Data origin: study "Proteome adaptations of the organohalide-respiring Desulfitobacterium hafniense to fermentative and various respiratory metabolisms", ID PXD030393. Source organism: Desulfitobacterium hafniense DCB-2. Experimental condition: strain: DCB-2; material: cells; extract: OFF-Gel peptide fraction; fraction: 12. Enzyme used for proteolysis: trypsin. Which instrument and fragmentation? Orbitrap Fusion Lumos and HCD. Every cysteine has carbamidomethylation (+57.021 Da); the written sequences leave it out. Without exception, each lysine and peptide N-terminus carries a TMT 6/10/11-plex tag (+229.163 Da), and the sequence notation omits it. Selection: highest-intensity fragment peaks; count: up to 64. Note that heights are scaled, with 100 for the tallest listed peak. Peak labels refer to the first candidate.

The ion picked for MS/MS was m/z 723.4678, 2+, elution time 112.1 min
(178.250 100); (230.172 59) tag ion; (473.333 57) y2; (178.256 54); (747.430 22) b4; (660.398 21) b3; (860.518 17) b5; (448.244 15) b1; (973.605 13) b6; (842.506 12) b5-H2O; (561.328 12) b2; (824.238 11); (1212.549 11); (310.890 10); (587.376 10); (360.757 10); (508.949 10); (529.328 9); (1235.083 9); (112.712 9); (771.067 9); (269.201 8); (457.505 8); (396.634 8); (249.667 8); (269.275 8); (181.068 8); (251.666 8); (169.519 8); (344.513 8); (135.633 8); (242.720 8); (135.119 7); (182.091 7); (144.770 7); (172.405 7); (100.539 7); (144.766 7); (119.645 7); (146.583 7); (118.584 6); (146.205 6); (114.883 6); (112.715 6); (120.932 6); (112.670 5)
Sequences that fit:
#1 W[+31.9898]LVSILPK | good, 90%
Modifications: dioxidation on W1; Elemental formula: C64[13C]8H118N12[15N]2O16; Monoisotopic mass: 1444.9059 Da; Mass error: +10.4 ppm; Matched intensity: 35%; From protein: FAD dependent oxidoreductase (Dhaf_4237, B8FUH4); Position in protein: 107-114; Organism: Desulfitobacterium hafniense